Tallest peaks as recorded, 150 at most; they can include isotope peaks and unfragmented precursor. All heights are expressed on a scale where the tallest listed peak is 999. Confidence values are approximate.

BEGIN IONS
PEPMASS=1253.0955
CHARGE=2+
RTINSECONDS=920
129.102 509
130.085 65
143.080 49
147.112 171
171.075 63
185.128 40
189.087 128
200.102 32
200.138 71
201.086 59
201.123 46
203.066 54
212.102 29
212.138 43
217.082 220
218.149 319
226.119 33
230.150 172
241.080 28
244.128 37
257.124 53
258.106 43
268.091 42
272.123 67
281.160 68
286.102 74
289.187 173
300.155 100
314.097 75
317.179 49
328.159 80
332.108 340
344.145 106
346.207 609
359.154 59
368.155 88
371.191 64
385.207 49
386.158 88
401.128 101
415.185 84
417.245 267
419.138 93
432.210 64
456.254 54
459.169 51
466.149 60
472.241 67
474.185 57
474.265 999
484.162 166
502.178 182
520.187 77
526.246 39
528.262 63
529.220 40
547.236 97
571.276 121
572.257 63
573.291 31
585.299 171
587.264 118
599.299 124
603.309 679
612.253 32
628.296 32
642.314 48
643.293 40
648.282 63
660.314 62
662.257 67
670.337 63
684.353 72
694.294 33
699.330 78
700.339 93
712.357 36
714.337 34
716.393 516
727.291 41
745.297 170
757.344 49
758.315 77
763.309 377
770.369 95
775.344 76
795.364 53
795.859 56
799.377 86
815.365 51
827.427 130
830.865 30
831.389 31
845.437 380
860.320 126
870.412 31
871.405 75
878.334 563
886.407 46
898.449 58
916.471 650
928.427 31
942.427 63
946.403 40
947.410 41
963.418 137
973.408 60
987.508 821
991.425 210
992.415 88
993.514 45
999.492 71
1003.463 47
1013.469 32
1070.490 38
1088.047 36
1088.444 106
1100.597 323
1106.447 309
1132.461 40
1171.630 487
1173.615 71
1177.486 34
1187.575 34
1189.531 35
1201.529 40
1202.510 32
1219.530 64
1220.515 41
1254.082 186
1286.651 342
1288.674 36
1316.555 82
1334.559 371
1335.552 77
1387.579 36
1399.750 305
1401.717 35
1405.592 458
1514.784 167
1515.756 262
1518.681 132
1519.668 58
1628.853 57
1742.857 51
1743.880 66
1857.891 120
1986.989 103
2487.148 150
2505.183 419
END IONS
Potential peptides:
1) SEDSTKDDIDLDALAAEIEGAGAAK (confidence 99%)
Mods: none
Chemical formula: C103H169N27O45
Calculated monoisotopic mass: 2504.1766 Da
Precursor mass error: -0.1 ppm
Explained intensity: 74%
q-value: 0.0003
Stretches of unproven order: S1-E2
Identified fragments: 129.102 y1-H2O; 130.085 y1-NH3; 143.080 AA internal; 147.112 y1; 185.128 AL internal; 189.087 a2; 200.102 AGA internal; 200.138 y2-H2O; 201.086 AE internal; 201.123 y2-NH3; 203.066 DS internal; 212.138 TK-H2O internal; 217.082 b2; 218.149 y2; 230.150 TK internal; 244.128 KD internal; 257.124 GAGA internal; 258.106 EGA internal; 272.123 AAE internal; 289.187 y3; 300.155 LDA internal; 314.097 b3-H2O; 317.179 STK internal; 332.108 b3; 344.145 DDI internal; 346.207 y4; 359.154 KDD internal; 371.191 DALA internal; 385.207 LAAE internal; 401.128 b4-H2O; 415.185 DLDA internal; 417.245 y5; 419.138 b4; 432.210 DSTK internal; 459.169 DDID internal; 472.241 KDDI internal; 474.265 y6; 502.178 b5-H2O; 520.187 b5; 585.299 y7-H2O; 603.309 y7; 648.282 b6; 694.294 b13-H2O^2; 716.393 y8; 745.297 b7-H2O; 763.309 b7; 795.364 b15^2; 827.427 y9-H2O; 845.437 y9; 860.320 b8-H2O; 878.334 b8; 916.471 y10; 963.418 a9; 973.408 b9-H2O; 987.508 y11; 991.425 b9; 1088.444 b10-H2O; 1100.597 y12; 1106.447 b10; 1171.630 y13; 1201.529 b11-H2O; 1202.510 b11-NH3; 1219.530 b11; 1286.651 y14; 1316.555 b12-H2O; 1334.559 b12; 1335.552 b12 iso1; 1387.579 b13-H2O; 1399.750 y15; 1405.592 b13; 1518.681 b14; 1857.891 y19; 2505.183 precursor

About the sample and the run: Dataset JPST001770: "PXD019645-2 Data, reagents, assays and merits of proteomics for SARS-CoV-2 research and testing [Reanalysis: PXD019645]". Enzyme: trypsin. Recorded on Orbitrap Fusion Lumos.